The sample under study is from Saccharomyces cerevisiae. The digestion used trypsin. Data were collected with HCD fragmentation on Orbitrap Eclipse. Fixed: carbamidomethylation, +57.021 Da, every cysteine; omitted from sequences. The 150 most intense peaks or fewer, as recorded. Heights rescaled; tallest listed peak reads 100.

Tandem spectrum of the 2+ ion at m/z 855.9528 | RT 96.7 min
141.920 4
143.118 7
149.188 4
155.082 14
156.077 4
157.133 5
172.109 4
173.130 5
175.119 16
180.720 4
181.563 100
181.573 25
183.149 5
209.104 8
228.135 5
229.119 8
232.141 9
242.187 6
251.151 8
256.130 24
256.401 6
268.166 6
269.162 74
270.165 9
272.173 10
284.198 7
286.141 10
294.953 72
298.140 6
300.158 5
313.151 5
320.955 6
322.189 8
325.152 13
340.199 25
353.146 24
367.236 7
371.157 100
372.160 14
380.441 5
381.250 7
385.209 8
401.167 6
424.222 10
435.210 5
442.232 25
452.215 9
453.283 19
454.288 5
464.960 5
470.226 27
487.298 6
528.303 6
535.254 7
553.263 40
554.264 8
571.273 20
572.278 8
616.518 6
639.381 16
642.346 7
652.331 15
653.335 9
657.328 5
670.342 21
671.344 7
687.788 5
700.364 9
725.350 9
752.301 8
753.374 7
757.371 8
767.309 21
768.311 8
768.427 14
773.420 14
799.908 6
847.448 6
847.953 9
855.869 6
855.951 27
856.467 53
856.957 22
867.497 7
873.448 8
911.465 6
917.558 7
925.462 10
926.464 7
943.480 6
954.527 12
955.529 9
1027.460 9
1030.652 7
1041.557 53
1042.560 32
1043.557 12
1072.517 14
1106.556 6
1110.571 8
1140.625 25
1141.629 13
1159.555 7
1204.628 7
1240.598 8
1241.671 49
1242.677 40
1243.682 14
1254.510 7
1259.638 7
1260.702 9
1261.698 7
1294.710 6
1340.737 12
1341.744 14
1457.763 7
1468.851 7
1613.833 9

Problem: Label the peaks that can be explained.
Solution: 155.082 -> b2 | 209.104 -> internal AH | 228.135 -> a3 | 229.119 -> internal VE | 251.151 -> y2-H2O | 256.130 -> b3 | 269.162 -> y2 | 270.165 -> y2 isotope | 284.198 -> internal VLA | 322.189 -> y3-H2O | 340.199 -> y3 | 353.146 -> b4-H2O | 371.157 -> b4 | 372.160 -> b4 isotope | 442.232 -> a5 | 452.215 -> b5-H2O | 453.283 -> y4 | 454.288 -> y4 isotope | 470.226 -> b5 | 553.263 -> b6-H2O | 554.264 -> b6-H2O isotope | 571.273 -> b6 | 572.278 -> b6 isotope | 639.381 -> y6 | 642.346 -> a7 | 652.331 -> b7-H2O | 653.335 -> b7-H2O isotope | 670.342 -> b7 | 671.344 -> b7 isotope | 757.371 -> b8 | 768.427 -> y7 | 855.951 -> precursor²⁺ | 867.497 -> y8 | 925.462 -> b10-H2O | 926.464 -> b10-H2O isotope | 943.480 -> b10 | 954.527 -> y9 | 955.529 -> y9 isotope | 1041.557 -> y10 | 1042.560 -> y10 isotope | 1043.557 -> y10 2nd isotope | 1072.517 -> b11 | 1140.625 -> y11 | 1141.629 -> y11 isotope | 1159.555 -> b12 | 1240.598 -> b13-H2O | 1241.671 -> y12 | 1242.677 -> y12 isotope | 1243.682 -> y12 2nd isotope | 1340.737 -> y13 | 1341.744 -> y13 isotope | 1613.833 -> y16

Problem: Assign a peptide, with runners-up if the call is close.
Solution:
* PGTDVTVSSVESVLAHL, 99%

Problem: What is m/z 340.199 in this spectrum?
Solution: m/z 340.199 corresponds to y3, i.e. the last 3 residues (AHL), charge 1+.

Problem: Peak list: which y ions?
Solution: y2, y3, y4, y6, y7, y8, y9, y10, y11, y12, y13 and y16.

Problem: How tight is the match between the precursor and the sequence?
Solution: The computed m/z is 855.9491; the error is therefore +4.4 ppm.

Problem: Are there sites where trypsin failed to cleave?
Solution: Missed cleavages: none.